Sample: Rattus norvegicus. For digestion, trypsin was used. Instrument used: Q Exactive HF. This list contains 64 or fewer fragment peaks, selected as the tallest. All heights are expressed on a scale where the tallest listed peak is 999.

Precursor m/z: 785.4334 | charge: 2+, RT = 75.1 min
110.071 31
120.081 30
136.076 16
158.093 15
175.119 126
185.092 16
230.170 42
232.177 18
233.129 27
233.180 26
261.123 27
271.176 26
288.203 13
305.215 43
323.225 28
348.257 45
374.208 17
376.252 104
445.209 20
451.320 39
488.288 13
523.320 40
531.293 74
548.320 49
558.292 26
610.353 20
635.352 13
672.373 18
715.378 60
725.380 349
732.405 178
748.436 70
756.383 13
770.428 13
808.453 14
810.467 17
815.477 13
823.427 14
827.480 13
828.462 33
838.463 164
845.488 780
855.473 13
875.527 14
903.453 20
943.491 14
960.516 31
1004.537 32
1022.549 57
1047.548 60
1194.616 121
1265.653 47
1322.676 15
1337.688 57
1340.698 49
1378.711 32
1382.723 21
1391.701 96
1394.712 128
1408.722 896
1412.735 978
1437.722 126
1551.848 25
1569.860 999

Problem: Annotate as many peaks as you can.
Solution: imm(F) at 120.081, imm(Y) at 136.076, y1-NH3 at 158.093, y1 at 175.119, y2-NH3 at 271.176, y2 at 288.203, intact tag at 305.215, a1 at 348.257, internal-PYL at 374.208, b1 at 376.252, internal-PSPY at 445.209, b2 at 523.320, y4-NH3 at 531.293, y4 at 548.320, internal-PSPYL at 558.292, b3 at 610.353, y5 at 635.352, y6-NH3 at 715.378, b4 at 725.380, y6 at 732.405, a5 at 810.467, y7-H2O at 827.480, y7-NH3 at 828.462, b5 at 838.463, y7 at 845.488, y8-NH3 at 943.491, y8 at 960.516, b7-H2O at 1004.537, b7 at 1022.549, y9 at 1047.548, y10 at 1194.616, parent at 1569.860

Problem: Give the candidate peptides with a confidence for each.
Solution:
  [+304.2071]-AFSDIPSPYLR [99%]